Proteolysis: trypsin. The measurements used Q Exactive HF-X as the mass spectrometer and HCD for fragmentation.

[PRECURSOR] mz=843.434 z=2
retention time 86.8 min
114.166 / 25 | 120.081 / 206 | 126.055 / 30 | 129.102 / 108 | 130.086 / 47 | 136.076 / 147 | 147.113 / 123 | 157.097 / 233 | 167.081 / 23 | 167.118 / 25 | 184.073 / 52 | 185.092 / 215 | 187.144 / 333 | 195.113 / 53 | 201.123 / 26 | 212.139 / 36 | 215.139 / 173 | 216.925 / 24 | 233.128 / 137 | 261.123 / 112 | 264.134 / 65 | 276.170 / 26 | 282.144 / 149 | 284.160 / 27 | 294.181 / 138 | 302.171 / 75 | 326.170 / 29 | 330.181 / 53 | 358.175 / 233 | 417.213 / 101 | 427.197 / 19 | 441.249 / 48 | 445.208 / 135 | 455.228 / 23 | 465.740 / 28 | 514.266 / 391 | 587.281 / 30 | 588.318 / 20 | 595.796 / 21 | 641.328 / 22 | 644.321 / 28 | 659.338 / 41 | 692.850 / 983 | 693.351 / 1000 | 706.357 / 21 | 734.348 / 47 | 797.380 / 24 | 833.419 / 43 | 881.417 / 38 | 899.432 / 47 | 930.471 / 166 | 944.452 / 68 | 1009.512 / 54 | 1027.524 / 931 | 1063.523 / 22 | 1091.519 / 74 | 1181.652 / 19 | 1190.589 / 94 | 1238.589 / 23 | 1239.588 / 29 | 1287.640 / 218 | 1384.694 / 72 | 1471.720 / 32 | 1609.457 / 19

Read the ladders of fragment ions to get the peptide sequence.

Precursor at m/z 843.434 and 2+, hence neutral mass 1684.853 Da.

y fragments, read from the C-terminus, starting with one water and one proton (19.018):
y1 147.113: +128.095 = K
y2 294.181: +147.068 = F
y3 441.249: +147.068 = F
y4 588.318: +147.069 = F
y ion 833.419: +245.101 = possibly M + N
y ion 930.471: +97.052 = P
y ion 1027.524: +97.053 = P
y ion 1190.589: +163.065 = Y
y ion 1287.640: +97.051 = P
y ion 1384.694: +97.054 = P
y ion 1471.720: +87.026 = S
From the last y ion up to MH+: 214.14 = possibly L/I + T

The b series is read from the N-terminus and starts from a proton (1.007):
b2 215.139: +214.132 = possibly L/I + T
b3 302.171: +87.032 = S
b ion 659.338: +357.167 = an open gap

These steps get as far as {214.132}SPPYPP{245.101}FFFK, leaving the gaps open.

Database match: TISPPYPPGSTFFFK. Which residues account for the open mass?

The gap of 214.132 is TI, calculated 214.132.
The gap of 245.101 is GST, calculated 245.101.
The whole peptide comes to 1684.850 Da, against 1684.853 measured.

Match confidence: 0.99
Peak annotations:
y1: 147.11
y2: 294.18
y3: 441.25
y4: 588.32
y7: 833.42
y7^2: 417.21
y8: 930.47
y8^2: 465.74
y9: 1027.52
y9^2: 514.27
y10: 1190.59
y10^2: 595.80
y11: 1287.64
y11^2: 644.32
y12: 1384.69
y12^2: 692.85
y13: 1471.72
b2: 215.14
b3: 302.17
b6: 659.34
y1-H2O: 129.10
y1-NH3: 130.09
y2-H2O: 276.17
y9-H2O: 1009.51
y10-NH3^2: 587.28
b3-H2O: 284.16
b6-H2O: 641.33
a2: 187.14
int(SP-CO): 157.10
int(SP-H2O): 167.08
int(PP-CO): 167.12
int(SP): 185.09
int(PP): 195.11
int(IS): 201.12
int(PY-CO): 233.13
int(PY): 261.12
int(SPP-H2O): 264.13
int(SPP): 282.14
int(PPY): 358.18
int(SPPY): 445.21
int(PPYP): 455.23
immonium F: 120.08
immonium Y: 136.08
y12^2 iso1: 693.35